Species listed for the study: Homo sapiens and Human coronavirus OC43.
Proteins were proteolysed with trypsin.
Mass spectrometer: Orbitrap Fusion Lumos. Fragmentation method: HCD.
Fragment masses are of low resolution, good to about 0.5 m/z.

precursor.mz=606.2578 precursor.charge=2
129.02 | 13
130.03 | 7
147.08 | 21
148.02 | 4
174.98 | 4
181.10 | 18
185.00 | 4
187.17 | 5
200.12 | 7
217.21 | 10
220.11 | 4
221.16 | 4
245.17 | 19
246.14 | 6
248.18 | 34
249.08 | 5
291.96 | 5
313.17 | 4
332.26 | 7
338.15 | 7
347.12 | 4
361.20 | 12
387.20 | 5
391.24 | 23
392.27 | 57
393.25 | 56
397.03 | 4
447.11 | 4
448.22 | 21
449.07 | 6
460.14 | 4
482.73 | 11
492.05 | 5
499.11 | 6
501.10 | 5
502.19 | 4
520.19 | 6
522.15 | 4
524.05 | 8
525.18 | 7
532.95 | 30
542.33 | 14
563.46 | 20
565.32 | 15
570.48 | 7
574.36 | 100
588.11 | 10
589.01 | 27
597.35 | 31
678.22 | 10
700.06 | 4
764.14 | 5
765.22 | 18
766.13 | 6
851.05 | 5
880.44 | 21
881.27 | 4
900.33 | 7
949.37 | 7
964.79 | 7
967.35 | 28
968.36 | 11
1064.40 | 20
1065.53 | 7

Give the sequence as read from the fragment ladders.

Taking the precursor at m/z 606.2578 with its charge of 2+, we get a neutral mass of 1210.501 Da.

y ions: C-terminus first, starting mass water plus a proton (19.018):
y1 147.08: +128.06 = K/Q
y2 248.18: +101.10 = T
y3 361.20: +113.02 = L/I
y4 448.22: +87.02 = S
y5 563.46: +115.24 = D
y6 678.22: +114.76 = D
y7 765.22: +87.00 = S
y8 880.44: +115.22 = D
y9 967.35: +86.91 = S
y10 1064.40: +97.05 = P
Taking the last y ion from MH+ leaves 147.11 = tentatively F, or M(+15.99)

Reading from the N-terminal end, the b series starts at a proton (1.007):
b2 245.17: +244.16 = a gap consistent with D + E, or F + P, or L/I + M, or M(+15.99) + P
b3 332.26: +87.09 = S
b4 447.11: +114.85 = D
b? 764.14: +317.03 = a gap consistent with M + W
b? 851.05: +86.91 = S
From the end of the b ladder to the whole peptide (MH+, less water): 342.45 = a gap consistent with R + W

These steps get as far as [147.11 Da]PSDSDDSLT(K/Q), leaving the gaps open. L is written for L/I.

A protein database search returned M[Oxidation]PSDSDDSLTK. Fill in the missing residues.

M[Oxidation] weighs 147.035, for the gap of 147.11.
Peptide mass: 1210.502 Da (calculated).

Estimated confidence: 99%
Explained peaks: 129.02 [y1-H2O], 147.08 [y1], 217.21 [a2], 245.17 [b2], 248.18 [y2], 332.26 [b3], 361.20 [y3], 447.11 [b4], 448.22 [y4], 449.07 [y4 13C], 532.95 [y10 2+], 563.46 [y5], 597.35 [prec-H2O 2+], 678.22 [y6], 764.14 [b7], 765.22 [y7], 766.13 [y7 13C], 851.05 [b8], 880.44 [y8], 881.27 [y8 13C], 949.37 [y9-H2O], 967.35 [y9], 968.36 [y9 13C], 1064.40 [y10]